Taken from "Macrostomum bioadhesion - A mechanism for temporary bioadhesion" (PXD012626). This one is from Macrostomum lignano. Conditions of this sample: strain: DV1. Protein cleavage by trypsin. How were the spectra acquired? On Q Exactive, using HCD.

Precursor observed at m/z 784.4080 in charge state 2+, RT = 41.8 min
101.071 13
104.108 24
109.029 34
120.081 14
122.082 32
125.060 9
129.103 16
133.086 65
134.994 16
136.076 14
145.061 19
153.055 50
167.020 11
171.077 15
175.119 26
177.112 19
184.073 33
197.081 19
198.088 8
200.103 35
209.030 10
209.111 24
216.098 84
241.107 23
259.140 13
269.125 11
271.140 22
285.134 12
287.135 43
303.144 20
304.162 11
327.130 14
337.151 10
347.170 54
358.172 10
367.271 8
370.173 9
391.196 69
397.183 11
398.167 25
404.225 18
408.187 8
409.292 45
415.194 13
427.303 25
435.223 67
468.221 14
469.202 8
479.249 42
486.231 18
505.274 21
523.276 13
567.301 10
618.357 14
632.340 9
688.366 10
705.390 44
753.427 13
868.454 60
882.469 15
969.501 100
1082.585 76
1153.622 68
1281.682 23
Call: none found
Neutral mass: 1566.801 Da